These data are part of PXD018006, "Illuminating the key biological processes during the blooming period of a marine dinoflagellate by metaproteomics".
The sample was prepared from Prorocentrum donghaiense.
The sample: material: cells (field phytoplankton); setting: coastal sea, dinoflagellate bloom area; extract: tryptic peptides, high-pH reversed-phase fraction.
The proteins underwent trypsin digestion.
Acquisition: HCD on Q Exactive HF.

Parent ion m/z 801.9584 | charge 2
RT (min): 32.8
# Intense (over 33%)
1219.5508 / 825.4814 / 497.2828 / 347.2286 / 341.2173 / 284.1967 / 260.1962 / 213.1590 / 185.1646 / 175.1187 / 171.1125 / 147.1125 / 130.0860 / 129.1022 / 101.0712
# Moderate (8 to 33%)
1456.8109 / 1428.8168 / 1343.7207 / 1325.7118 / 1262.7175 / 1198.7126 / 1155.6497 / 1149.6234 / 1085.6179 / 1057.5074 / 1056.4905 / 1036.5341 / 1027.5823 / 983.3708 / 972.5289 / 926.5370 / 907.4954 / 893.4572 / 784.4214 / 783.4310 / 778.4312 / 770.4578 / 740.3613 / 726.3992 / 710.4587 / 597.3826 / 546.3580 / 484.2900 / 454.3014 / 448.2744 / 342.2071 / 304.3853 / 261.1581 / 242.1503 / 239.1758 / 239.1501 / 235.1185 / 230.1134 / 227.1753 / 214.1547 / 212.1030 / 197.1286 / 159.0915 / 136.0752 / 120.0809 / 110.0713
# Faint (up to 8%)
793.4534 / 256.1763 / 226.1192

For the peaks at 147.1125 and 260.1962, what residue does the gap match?
The step is 113.0837; leucine or isoleucine (L/I) has residue mass 113.0841 and matches it.

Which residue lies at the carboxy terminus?
Lysine, written K.

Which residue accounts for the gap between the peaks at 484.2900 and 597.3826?
The gap is 113.0926, which matches leucine or isoleucine (L/I), residue mass 113.0841.

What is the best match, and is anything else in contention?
{"VRVEILDTTQTSLK": "near certain"}

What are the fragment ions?
  101.07 immonium Q
  129.10 y1-H2O
  130.09 y1-NH3
  147.11 y1
  239.15 b2-NH3
  256.18 b2
  260.20 y2
  347.23 y3
  448.27 y4
  484.29 b4
  597.38 b5
  710.46 b6
  778.43 y7
  793.45 p-NH3++
  825.48 b7
  893.46 y8
  926.54 b8
  1027.58 b9
  1155.65 b10
  1325.71 b12-H2O
  1343.72 b12
  1428.82 a13
  1456.81 b13